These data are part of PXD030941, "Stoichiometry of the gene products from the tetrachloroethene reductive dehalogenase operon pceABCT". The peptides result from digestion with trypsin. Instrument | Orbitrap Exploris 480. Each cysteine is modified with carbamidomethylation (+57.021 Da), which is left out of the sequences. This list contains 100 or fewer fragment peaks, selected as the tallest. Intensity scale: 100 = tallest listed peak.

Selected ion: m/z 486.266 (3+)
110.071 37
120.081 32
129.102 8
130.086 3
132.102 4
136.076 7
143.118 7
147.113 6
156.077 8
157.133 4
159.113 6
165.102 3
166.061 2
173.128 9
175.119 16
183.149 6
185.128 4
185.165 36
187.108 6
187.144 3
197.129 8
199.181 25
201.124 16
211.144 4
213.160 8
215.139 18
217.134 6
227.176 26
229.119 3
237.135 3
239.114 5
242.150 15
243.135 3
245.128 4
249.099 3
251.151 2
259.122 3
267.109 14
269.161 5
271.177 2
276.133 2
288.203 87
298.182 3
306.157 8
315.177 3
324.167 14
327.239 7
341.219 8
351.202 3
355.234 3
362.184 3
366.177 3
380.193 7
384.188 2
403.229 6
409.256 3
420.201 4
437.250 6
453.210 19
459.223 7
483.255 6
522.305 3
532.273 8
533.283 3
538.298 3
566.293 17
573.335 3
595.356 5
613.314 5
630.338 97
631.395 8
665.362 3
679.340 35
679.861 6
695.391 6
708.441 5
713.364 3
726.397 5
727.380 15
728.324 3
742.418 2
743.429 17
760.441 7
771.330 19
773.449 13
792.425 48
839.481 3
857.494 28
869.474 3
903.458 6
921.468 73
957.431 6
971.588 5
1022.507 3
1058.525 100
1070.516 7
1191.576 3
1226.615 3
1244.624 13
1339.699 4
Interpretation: VLSVHEIFEDIR
Confidence: high, 99%
Modified residues: none; Chemical formula: C66H105N17O20; Calculated monoisotopic mass: 1455.7722 Da; Explained intensity: 57%; Measured neutral mass: 1455.776 Da
Assignments: 110.071 = imm H, 120.081 = imm F, 159.113 = int. SV-CO, 173.128 = int. LS-CO, 175.119 = y(1), 185.165 = a(2), 187.108 = int. SV, 201.124 = int. LS, 213.160 = b(2), 215.139 = int. EI-CO, 229.119 = int. DI, 237.135 = int. VH, 239.114 = int. HE-CO, 243.135 = int. EI, 249.099 = int. HE-H2O, 267.109 = int. HE, 271.177 = y(2)-NH3, 288.203 = y(2), 306.157 = int. SVH-H2O, 324.167 = int. SVH, 362.184 = int. HEI-H2O, 366.177 = int. VHE, 380.193 = int. HEI, 403.229 = y(3), 437.250 = int. LSVH, 453.210 = int. SVHE, 532.273 = y(4), 665.362 = b(6), 679.340 = y(5), 760.441 = b(7)-H2O, 792.425 = y(6), 903.458 = y(7)-H2O, 921.468 = y(7), 1058.525 = y(8), 1226.615 = y(10)-H2O, 1244.624 = y(10), 1339.699 = y(11)-H2O